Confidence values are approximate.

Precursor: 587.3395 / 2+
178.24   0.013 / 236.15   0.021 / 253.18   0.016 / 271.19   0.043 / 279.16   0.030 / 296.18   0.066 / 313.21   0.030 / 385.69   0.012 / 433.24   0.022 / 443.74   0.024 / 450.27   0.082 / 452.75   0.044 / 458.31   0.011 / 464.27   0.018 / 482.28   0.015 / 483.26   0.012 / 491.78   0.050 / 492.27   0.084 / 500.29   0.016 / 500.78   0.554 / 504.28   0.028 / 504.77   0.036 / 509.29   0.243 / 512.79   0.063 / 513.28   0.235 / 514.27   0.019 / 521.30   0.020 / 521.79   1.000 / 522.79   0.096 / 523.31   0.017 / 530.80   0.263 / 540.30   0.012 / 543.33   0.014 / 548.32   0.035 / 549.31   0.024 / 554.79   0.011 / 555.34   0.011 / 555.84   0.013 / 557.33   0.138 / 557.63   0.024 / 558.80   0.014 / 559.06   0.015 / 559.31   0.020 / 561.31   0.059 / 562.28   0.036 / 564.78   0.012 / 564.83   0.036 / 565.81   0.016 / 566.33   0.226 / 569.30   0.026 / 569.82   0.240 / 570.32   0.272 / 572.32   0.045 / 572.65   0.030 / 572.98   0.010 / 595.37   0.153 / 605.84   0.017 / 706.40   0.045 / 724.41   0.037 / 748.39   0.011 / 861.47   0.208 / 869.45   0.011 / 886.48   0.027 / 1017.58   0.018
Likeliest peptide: RRHEHAVRL
Assignment confidence: 0.99
Elemental formula: C49H84N22O12
Precursor mass error: +0.5 ppm
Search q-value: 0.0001
Protein match: Pleckstrin homology domain-containing family G member 3 (PLEKHG3, A1L390)
Species: Homo sapiens
Precursor neutral mass: 1172.664 Da
Residues the ladder does not order: A6-V7
Peak assignments: 296.18 (b2-NH3+), 313.21 (b2+), 385.69 (b6-NH3++), 433.24 (b3-NH3+), 443.74 (b7++), 450.27 (b3+), 458.31 (y4+), 464.27 (internal-HAVR), 500.29 (y8-H2O++), 500.78 (y8-NH3++), 509.29 (y8++), 512.79 (b8-H2O++), 513.28 (b8-NH3++), 521.79 (b8++), 562.28 (b4-NH3+), 595.37 (y5+), 706.40 (y6-H2O+), 724.41 (y6+), 861.47 (y7+), 869.45 (b7-NH3+), 886.48 (b7+), 1017.58 (y8+)

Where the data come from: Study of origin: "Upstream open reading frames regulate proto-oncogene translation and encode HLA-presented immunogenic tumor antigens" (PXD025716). Sample: Homo sapiens. The sample: material: CD34-enriched hematopoietic progenitor cells from mobilized blood; clinical group: benign (no hematological malignancy); extract: HLA class I peptides (W6/32 immunoaffinity); method: nano-LC-MS/MS, Orbitrap Fusion Lumos, CID, positive. Digestion protocol: none (no protease). The experiment used CID for fragmentation.